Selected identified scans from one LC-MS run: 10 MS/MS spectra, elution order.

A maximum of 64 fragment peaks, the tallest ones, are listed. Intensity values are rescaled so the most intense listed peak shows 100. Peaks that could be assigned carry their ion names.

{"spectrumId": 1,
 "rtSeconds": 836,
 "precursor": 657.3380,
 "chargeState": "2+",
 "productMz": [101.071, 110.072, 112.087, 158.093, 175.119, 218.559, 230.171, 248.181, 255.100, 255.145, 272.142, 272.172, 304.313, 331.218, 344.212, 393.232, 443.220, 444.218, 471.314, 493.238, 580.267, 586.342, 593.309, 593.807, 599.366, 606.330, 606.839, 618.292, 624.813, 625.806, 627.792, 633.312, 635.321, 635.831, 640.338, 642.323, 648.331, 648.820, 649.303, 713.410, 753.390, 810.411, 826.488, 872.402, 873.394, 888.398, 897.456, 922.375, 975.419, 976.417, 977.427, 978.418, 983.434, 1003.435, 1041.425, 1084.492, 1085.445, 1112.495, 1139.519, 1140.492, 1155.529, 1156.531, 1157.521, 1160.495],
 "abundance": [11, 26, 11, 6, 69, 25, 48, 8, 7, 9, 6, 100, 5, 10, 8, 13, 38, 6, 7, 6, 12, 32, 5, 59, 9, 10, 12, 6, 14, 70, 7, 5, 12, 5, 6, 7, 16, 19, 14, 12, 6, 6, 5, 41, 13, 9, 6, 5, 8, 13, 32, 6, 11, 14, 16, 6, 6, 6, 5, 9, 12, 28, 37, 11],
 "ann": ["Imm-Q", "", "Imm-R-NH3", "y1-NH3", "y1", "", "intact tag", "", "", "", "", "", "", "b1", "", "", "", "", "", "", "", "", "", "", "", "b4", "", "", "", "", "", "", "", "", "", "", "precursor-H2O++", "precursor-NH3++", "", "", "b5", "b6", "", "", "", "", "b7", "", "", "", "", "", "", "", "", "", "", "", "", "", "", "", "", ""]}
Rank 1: (+229.16)-TSTSFGSQNR (90%)
Calculated mass: 1312.6574 Da
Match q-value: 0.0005
Source protein: Protein Smaug homolog 1 (Samd4a, B5DF21)
Residues the ladder does not order: S2-S4, Q8-N9

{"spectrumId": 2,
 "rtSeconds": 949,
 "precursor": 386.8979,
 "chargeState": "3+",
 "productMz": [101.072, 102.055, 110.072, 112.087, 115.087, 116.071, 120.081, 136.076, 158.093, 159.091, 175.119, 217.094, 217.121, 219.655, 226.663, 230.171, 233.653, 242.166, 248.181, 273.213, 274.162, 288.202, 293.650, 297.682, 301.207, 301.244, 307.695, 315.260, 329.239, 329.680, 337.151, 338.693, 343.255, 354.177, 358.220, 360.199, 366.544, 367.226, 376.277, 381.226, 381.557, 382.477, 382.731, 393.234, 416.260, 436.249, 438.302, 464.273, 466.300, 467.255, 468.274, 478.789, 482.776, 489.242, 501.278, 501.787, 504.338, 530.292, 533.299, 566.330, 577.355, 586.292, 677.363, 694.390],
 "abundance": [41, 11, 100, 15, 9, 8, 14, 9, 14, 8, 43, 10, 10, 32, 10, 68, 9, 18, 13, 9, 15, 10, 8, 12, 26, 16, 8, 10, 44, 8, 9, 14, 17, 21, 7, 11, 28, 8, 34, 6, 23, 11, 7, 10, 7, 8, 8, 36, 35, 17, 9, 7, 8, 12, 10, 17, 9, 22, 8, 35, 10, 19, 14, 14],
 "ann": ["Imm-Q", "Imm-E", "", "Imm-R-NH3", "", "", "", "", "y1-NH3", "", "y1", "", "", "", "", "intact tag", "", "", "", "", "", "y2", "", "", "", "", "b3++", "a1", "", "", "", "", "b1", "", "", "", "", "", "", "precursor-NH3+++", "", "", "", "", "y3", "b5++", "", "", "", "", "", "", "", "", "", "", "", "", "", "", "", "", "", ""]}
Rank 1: (+229.16)-LRDEQLR (90%)
Calculated mass: 1157.6720 Da
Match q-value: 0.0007
Source protein: threonine--tRNA ligase (Tars3, A0A8I6AAW1)
Residues the ladder does not order: R2-D3

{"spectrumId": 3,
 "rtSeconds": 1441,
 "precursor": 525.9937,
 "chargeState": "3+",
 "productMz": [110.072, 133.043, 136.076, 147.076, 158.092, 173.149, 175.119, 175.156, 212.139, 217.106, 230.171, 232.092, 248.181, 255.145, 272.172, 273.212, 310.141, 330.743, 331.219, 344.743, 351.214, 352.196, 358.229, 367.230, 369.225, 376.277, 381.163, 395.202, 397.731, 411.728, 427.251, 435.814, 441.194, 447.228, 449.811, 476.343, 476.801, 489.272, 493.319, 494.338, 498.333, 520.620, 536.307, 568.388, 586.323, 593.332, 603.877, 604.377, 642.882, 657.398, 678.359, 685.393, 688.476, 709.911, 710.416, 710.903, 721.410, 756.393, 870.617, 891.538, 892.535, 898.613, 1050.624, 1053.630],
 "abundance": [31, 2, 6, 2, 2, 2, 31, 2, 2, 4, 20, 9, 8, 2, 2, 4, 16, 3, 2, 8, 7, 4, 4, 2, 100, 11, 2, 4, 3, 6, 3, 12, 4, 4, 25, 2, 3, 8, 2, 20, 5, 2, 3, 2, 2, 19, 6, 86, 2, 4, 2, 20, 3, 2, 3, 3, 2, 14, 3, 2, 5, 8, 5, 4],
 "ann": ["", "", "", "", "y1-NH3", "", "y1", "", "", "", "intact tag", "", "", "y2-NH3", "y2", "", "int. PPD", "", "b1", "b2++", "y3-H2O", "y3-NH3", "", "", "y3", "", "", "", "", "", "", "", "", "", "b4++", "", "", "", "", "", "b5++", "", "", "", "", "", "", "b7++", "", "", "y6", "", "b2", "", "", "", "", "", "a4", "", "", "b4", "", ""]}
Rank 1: (+229.16)-TK(+229.16)PLPPDPPR (99%)
Calculated mass: 1574.9550 Da
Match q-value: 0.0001
Source protein: Fibronectin type III domain containing 3a (Fndc3a, A0A8I6AXU9)
Residues the ladder does not order: P3-L4, P6-D7
Probably co-isolated: (+229.16)-QMPVHYGC(+57.02)K(+229.16) (3+), giving y1 376.277, b2 489.272, y2 536.307, b3 586.323, y3 593.332, b4 685.393, y4 756.393

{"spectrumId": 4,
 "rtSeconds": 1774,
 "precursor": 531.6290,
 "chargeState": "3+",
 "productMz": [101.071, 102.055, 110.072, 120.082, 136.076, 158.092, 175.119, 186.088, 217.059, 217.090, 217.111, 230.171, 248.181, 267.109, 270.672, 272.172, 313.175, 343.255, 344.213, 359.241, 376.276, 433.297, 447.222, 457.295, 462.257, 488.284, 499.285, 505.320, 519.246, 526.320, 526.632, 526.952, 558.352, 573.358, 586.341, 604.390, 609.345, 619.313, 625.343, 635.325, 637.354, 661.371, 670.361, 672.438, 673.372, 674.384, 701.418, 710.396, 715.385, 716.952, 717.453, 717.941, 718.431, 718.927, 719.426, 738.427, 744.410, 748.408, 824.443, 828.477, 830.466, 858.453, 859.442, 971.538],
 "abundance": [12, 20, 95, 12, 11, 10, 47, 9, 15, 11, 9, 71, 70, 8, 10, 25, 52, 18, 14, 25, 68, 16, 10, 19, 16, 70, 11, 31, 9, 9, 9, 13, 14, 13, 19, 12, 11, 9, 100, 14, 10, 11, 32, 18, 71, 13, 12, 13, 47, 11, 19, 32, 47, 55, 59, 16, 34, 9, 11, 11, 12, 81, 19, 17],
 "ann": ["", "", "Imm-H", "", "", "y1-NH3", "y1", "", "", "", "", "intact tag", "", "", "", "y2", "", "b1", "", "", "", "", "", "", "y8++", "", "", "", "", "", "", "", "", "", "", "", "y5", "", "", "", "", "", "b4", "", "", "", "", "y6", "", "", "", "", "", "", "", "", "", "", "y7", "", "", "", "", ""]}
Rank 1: (+229.16)-IPDDVNTSLHPR (85%)
Calculated mass: 1591.8521 Da
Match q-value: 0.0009
Source protein: DNA excision repair protein ERCC-6-like (Ercc6l, D4A0G9)
Residues the ladder does not order: P2-D4, S8-H10

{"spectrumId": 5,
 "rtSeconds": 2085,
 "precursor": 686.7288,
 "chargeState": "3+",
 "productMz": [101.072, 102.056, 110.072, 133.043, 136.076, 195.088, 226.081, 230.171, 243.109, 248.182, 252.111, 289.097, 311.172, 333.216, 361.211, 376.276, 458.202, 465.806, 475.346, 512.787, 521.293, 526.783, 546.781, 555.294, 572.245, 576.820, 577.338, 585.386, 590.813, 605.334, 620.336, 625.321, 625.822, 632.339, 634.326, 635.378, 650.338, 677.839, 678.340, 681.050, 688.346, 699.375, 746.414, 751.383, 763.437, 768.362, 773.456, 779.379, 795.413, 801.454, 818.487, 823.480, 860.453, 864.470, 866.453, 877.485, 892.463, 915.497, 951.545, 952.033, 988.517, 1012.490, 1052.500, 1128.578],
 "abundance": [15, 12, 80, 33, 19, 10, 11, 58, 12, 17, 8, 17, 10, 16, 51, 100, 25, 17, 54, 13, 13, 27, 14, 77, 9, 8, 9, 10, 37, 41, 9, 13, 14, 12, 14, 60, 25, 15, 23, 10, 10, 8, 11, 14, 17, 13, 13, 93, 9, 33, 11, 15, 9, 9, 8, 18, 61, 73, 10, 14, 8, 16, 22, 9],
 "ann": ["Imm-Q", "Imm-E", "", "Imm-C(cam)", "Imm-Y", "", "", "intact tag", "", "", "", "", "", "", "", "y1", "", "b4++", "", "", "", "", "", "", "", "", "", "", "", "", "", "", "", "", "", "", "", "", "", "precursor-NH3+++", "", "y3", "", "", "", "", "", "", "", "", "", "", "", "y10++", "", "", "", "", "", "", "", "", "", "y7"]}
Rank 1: (+229.16)-TK(+229.16)LEPGFQYC(+57.02)K(+229.16) (90%)
Calculated mass: 2057.1588 Da
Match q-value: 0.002
Source protein: Tetratricopeptide repeat domain 21B (Ttc21b, A0A8I6GBB8)
Residues the ladder does not order: K2-E4, P5-Q8, Y9-C10
Probably co-isolated: (+229.16)-GSFEELC(+57.02)QNQC(+57.02)VK(+229.16) (3+), giving y2 475.346, b3 521.293, y3 635.378, b4 650.338, y4 763.437, b5 779.379, y5 877.485, b6 892.463, b7 1052.500

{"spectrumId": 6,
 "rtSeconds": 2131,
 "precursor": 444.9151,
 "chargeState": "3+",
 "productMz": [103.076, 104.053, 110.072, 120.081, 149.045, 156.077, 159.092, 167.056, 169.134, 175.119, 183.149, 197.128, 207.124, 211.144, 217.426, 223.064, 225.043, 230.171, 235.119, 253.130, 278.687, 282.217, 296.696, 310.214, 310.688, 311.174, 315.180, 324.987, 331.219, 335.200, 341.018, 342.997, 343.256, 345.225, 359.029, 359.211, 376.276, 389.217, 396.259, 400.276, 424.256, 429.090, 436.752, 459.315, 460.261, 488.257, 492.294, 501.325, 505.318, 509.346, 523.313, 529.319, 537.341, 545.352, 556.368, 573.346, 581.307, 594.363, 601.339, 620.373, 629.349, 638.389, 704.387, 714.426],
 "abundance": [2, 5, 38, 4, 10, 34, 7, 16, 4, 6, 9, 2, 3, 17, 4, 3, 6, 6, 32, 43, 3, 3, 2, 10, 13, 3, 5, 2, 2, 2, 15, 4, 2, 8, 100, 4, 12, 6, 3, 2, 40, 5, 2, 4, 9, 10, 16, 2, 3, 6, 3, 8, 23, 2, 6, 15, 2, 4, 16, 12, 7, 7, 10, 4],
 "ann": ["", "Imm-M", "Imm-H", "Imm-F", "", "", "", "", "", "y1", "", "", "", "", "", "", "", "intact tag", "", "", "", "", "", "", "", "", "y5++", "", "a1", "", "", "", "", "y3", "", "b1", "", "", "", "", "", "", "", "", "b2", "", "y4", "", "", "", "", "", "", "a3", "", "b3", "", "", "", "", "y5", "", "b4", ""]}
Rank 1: (+229.16)-ETLMHFAVR (99%)
Calculated mass: 1331.7223 Da
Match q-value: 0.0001
Source protein: A-kinase anchor protein 13 (Akap13, F1M3G7)
Residues the ladder does not order: A7-V8

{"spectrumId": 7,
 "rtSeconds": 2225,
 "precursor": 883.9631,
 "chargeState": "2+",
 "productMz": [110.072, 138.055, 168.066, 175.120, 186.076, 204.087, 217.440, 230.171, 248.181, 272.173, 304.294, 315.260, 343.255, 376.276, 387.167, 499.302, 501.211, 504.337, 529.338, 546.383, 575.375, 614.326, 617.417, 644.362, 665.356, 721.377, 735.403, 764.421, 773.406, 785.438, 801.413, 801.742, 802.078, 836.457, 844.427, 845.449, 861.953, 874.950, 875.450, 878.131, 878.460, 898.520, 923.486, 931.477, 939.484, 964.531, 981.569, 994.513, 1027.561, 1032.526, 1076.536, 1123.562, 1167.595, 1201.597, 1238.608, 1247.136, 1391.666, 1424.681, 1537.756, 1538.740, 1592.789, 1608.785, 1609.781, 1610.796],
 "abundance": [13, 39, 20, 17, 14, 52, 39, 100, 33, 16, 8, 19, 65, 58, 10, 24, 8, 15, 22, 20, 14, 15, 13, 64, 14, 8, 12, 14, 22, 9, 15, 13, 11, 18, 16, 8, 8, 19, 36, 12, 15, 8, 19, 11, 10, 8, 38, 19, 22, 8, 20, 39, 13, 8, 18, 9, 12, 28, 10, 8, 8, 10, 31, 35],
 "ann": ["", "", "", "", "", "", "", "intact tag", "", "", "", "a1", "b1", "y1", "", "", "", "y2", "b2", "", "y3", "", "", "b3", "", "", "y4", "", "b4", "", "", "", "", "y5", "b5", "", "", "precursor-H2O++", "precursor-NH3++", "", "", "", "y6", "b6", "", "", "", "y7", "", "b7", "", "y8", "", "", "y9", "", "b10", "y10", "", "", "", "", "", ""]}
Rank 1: (+229.16)-LWDEASTC(+57.02)AQK(+229.16) (99%)
Calculated mass: 1765.9075 Da
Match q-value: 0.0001
Source protein: Cell division cycle 23 (Cdc23, A0A8I6AB31)
Residues the ladder does not order: none

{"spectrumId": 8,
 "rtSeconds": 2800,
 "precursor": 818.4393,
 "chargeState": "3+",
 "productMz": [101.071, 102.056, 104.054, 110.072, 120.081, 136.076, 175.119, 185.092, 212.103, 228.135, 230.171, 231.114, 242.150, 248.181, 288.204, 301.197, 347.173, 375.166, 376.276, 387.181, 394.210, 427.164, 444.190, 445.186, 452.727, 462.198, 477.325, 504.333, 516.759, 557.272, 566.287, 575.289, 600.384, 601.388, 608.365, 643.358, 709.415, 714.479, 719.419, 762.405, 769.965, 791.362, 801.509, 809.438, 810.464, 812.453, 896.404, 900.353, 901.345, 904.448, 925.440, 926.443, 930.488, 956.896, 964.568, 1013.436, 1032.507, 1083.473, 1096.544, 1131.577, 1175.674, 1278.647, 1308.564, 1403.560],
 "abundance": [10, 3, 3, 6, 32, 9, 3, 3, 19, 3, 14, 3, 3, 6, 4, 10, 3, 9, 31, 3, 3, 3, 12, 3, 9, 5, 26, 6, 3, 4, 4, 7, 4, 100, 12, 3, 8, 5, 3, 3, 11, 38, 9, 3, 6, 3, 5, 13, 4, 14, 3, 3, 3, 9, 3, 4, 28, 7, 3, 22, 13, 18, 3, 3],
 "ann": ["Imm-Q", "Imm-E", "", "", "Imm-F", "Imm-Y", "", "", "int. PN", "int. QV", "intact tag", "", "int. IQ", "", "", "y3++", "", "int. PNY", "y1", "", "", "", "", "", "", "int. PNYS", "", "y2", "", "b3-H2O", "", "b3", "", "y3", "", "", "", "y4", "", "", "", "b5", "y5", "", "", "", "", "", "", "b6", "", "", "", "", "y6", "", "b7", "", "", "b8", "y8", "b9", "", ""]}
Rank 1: (+229.16)-ETDTDIQVFPNYSIPQK(+229.16) (99%)
Calculated mass: 2452.2892 Da
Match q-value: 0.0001
Source protein: tRNA (guanine(27)-N(2))-dimethyltransferase (Trmt1l, Q496Z9)
Residues the ladder does not order: E1-D3, T4-D5, P10-N11
Probably co-isolated: (+229.16)-VEC(+57.02)YDYDNDGSHDLIGTFQTTMTK(+229.16) (4+), giving y2 477.325, y3 608.365, y4 709.415, y5 810.464, b5 896.404, b9 1403.560

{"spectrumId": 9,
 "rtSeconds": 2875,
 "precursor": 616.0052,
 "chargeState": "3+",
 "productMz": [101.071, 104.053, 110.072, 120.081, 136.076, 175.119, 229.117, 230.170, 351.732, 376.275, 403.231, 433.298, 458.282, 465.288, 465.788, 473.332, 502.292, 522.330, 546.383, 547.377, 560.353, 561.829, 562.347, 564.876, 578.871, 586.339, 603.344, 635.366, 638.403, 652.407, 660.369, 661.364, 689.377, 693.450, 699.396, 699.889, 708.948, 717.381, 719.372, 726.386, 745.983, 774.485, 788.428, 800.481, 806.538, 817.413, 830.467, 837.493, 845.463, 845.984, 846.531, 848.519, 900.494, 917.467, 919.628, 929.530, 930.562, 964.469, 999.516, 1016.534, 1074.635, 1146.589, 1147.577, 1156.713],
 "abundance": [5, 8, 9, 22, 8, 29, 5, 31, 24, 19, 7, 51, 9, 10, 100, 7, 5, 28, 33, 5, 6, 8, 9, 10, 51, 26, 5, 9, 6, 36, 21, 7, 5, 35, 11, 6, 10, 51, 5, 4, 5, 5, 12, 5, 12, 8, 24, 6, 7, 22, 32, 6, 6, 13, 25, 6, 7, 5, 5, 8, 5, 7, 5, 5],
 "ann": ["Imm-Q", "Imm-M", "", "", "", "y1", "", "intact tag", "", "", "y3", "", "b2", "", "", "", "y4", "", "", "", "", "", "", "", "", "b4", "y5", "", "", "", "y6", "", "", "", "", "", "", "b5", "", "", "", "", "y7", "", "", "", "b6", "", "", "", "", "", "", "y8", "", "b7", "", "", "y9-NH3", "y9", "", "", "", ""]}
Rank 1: (+229.16)-DLGAMIVEQGTVLDR (99%)
Calculated mass: 1844.9869 Da
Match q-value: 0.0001
Residues the ladder does not order: D1-L2, G3-A4, L13-D14

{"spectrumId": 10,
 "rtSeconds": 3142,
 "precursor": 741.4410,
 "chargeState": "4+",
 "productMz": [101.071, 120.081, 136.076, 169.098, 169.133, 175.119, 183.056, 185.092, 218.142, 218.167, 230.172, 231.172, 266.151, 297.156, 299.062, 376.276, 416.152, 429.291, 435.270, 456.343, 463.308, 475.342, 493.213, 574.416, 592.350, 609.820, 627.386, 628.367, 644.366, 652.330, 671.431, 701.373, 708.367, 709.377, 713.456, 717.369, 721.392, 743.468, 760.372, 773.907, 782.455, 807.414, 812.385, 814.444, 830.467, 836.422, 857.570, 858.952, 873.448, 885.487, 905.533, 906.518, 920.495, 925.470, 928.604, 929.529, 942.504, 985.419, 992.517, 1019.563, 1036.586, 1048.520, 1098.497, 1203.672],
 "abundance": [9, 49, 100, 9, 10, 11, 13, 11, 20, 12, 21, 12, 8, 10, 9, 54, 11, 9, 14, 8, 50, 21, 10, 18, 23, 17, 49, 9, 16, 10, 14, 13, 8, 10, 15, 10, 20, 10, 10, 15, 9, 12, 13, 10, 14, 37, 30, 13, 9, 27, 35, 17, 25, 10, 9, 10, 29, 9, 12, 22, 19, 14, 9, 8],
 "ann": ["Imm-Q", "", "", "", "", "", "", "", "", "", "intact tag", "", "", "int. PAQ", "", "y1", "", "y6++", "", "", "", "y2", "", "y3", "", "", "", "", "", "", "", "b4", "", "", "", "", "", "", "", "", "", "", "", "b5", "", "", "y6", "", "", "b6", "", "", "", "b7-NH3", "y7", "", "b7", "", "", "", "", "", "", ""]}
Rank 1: (+229.16)-DLENLAGPVSLSTPAQLVAPSVVVK(+229.16) (90%)
Calculated mass: 2961.7156 Da
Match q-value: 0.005
Source protein: Lipopolysaccharide-responsive and beige-like anchor protein (Lrba, A0A0G2JYR4)
Residues the ladder does not order: D1-N4, P8-V18, P20-V22

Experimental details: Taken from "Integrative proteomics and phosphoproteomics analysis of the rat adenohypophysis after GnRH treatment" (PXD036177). The sample was taken from Rattus norvegicus. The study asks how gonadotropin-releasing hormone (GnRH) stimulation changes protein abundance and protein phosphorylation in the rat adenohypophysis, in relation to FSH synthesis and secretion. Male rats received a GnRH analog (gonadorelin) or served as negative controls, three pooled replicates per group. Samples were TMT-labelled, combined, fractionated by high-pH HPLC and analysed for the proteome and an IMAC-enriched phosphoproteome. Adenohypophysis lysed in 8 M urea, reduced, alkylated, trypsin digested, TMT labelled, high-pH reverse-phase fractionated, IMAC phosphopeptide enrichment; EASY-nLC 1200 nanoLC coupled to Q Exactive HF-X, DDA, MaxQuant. Experimental condition: material: adenohypophysis; multiplexed conditions: negative control and GnRH (gonadorelin) treated. Digested with trypsin. Fragmentation mode: HCD.